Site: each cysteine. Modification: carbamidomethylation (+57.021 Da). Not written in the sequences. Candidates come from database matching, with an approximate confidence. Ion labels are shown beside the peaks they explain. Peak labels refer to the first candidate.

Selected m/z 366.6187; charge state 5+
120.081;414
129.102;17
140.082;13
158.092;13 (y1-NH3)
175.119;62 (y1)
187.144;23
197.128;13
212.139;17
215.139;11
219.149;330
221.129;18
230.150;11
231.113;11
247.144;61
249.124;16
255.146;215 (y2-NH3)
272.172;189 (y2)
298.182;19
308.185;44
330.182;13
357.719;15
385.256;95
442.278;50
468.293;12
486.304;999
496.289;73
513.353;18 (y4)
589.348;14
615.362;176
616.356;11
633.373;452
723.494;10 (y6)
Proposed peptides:
#1 KVEVEGVHEVPIIKPR (90%)
Mods: none | Chemical formula: C83H141N23O23 | Calculated monoisotopic mass: 1828.0571 Da | Error: +0.0 ppm | Explained intensity: 15% | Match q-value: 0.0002 | Source protein: Alveolin domain containing intermediate filament IMC12 (IMC12, A0A125YQN0) | Protein positions: 67-82 | Protein's organism: Toxoplasma gondii | Residues the ladder does not order: K1-V10, P11-I12, I13-K14

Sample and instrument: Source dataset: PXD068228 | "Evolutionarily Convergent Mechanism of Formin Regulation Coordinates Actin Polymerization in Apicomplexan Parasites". This sample is of Toxoplasma gondii ME49 origin. Experimental condition: strain: ME49; extract: in-gel tryptic digest. The proteins underwent trypsin digestion. Data acquired on Orbitrap Eclipse.